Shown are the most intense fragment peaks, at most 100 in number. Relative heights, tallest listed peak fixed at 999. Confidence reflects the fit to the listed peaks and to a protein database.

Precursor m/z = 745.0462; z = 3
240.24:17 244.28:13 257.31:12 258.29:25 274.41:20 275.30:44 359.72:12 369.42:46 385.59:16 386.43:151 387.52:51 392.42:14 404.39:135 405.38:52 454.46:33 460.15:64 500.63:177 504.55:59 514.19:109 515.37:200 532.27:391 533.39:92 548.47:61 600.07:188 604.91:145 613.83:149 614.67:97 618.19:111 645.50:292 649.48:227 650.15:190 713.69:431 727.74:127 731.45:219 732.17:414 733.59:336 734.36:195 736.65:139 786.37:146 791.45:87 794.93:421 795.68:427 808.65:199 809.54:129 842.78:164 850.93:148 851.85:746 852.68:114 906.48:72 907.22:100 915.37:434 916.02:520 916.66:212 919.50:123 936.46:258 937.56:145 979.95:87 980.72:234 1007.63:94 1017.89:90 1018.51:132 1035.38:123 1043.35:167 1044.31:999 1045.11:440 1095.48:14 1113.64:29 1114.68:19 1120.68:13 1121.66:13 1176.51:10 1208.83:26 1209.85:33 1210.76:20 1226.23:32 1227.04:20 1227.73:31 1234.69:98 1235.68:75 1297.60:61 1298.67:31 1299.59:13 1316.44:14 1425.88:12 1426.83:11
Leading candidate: VVADAHTQGFSLAQYLQEQK
Confidence: 0.99
Not ruled out: n/a
Explained intensity: 51% | Backbone bonds with an ion: 10 of 19 | Protein match: Geranylgeranyl pyrophosphate synthase (crtE, B1XJV9) | Position in protein: 2-21 | Precursor neutral mass: 2232.117 Da | Order not fixed by the main ion series: A3-S11
What each peak is: y2-NH3+ 258.29, y2+ 275.30, y3+ 404.39, y3+ isotope 405.38, y8++ 504.55, b10++ or y4-H2O+ 514.19, y4-NH3+ 515.37, y4+ 532.27, y4+ isotope 533.39, b11-H2O++ 548.47, b12++ 613.83, y5+ 645.50, b13++ 649.48, b14++ 713.69, y6-NH3+ 791.45, b15++ 794.93, y6+ 808.65, y6+ isotope 809.54, b16++ 851.85, b17-H2O++ 906.48, b17++ 915.37, y7-NH3+ 919.50, y7+ 936.46, y7+ isotope 937.56, b18++ 979.95, y8+ 1007.63, y18++ 1017.89, b19++ 1044.31, b11+ 1113.64, b11+ isotope 1114.68, b13+ 1297.60, b13+ isotope 1298.67

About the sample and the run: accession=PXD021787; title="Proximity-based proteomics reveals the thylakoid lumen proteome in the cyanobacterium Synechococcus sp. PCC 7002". The study covers Synechococcus sp. and Picosynechococcus sp. PCC 7002. APEX2 proximity labelling was used to map the thylakoid lumen proteome of the cyanobacterium Synechococcus sp. PCC 7002. Biotinylated proteins from cells expressing lumen-targeted PsbU-APEX2 were compared with those from cells expressing cytoplasmic GFP-APEX2 (two independent samples each) by label-free proteomics. Sample details: strain: PCC 7002; material: cells; medium: A+ medium, 37 °C, continuous light; treatment: biotin-phenol 2.5 mM 30 min then H2O2 10 mM 1 min (APEX2 labelling); extract: streptavidin enrichment of biotinylated proteins, on-bead trypsin digest. Enzymatic digestion was performed using trypsin. Tandem mass spectra were obtained on Q Exactive HF-X. MS2 resolution: low (0.5 m/z tolerance).